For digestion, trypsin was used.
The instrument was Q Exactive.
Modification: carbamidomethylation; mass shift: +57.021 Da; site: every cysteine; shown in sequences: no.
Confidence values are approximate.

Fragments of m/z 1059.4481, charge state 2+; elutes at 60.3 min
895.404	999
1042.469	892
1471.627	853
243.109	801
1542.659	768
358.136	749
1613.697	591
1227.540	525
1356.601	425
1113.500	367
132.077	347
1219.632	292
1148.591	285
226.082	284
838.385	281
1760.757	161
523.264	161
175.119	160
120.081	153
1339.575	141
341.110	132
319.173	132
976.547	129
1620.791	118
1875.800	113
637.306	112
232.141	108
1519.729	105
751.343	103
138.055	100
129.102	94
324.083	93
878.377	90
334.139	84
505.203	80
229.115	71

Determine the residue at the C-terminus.
That is arginine (R).

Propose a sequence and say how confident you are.
NQDFAADENAFGSNNGFSGR, 99%

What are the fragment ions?
mz,ion
175.119,y1
232.141,y2
319.173,y3
523.264,y5
637.306,y6
751.343,y7
838.385,y8
895.404,y9
1042.469,y10
1113.500,y11
1227.540,y12
1356.601,y13
1471.627,y14
1542.659,y15
1613.697,y16
1760.757,y17
1875.800,y18
243.109,b2
358.136,b3
505.203,b4
878.377,y9-NH3
1339.575,y13-NH3
226.082,b2-NH3
341.110,b3-NH3
334.139,DFA internal
120.081,imm F

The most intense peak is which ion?
The identity of the m/z 895.404 peak is y9: the last 9 residues (GSNNGFSGR), charge 1+.